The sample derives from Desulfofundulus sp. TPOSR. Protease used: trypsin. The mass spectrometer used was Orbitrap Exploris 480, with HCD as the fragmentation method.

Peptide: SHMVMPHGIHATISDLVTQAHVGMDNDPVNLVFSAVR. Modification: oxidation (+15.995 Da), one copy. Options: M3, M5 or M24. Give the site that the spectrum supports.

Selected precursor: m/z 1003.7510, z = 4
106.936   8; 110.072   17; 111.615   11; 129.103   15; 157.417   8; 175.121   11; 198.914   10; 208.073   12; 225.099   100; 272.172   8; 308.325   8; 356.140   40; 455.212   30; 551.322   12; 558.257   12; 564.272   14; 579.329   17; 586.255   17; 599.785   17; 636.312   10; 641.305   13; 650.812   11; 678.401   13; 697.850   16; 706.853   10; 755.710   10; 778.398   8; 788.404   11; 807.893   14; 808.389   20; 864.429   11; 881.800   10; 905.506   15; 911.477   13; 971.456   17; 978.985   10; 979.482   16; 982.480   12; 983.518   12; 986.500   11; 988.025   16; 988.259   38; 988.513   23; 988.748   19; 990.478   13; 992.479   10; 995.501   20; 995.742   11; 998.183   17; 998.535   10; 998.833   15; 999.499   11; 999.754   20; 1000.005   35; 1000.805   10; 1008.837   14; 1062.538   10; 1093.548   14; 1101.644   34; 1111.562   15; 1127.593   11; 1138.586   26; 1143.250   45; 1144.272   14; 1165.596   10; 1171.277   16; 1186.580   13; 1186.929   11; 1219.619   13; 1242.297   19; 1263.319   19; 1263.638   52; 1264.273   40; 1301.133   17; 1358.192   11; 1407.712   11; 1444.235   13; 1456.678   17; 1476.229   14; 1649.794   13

M24 is the modified position, so the peptide reads SHMVMPHGIHATISDLVTQAHVGM(+15.99)DNDPVNLVFSAVR. Ion(s) b5 at 586.255, b11(2+) at 599.785 and b15(2+) at 807.893: match for M24, no match for M5. The evidence from b3 at 356.140, b4 at 455.212 and b11(2+) at 599.785 fits M24 and not M3.

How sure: very strong
Ions assigned:
m/z 175.12: y1
m/z 579.33: y5
m/z 678.40: y6
m/z 905.51: y8
m/z 1101.64: y10
m/z 551.32: y10(2+)
m/z 1649.79: y15
m/z 978.99: y18(2+)
m/z 1093.55: y20(2+)
m/z 1407.71: y26(2+)
m/z 1186.58: y33(3+)
m/z 1219.62: y34(3+)
m/z 1263.32: y35(3+)
m/z 225.10: b2
m/z 356.14: b3
m/z 455.21: b4
m/z 586.26: b5
m/z 990.48: b9
m/z 564.27: b10(2+)
m/z 599.79: b11(2+)
m/z 706.85: b13(2+)
m/z 807.89: b15(2+)
m/z 864.43: b16(2+)
m/z 788.40: b22(3+)
m/z 641.31: b12-H2O(2+)
m/z 697.85: b13-H2O(2+)
m/z 558.26: a5
m/z 999.50: precursor-NH3(4+)
m/z 110.07: imm H
m/z 808.39: b15(2+) 13C
m/z 979.48: y18(2+) 13C
m/z 999.75: precursor-NH3(4+) 13C
m/z 1000.01: precursor-NH3(4+) 13C2